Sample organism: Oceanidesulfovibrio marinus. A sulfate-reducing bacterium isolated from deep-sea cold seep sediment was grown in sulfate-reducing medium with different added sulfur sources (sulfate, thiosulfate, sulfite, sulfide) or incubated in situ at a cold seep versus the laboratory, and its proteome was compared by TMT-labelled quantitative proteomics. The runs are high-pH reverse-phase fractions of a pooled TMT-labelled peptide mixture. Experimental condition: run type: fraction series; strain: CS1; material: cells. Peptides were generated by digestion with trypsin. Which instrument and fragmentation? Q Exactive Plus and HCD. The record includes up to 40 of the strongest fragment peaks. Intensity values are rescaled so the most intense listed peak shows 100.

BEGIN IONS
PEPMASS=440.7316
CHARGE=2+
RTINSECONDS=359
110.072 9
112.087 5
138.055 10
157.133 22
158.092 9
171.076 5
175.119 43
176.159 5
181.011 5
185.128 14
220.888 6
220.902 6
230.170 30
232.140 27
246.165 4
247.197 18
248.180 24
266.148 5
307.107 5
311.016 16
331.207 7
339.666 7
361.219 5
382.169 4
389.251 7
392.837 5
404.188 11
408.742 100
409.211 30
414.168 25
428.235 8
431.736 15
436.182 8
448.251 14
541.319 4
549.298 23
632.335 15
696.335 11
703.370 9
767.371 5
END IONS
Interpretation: LAM[Oxidation]TSVSR
Match confidence: 99%
Runners-up: none
Modifications: oxidation on M3 | Precursor mass error: +0.3 ppm | Bonds covered: 6 of 7 | Protein's organism: Oceanidesulfovibrio marinus | Measured neutral mass: 879.449 Da
What each peak is: 112.087 = immonium R-NH3 | 157.133 = a2 | 158.092 = y1-NH3 | 175.119 = y1 | 185.128 = b2 | 266.148 = y5-H2O^2+ | 339.666 = y6-H2O^2+ | 361.219 = y3 | 448.251 = y4 | 549.298 = y5 | 632.335 = y6-CH4SO | 696.335 = y6 | 703.370 = y7-CH4SO | 767.371 = y7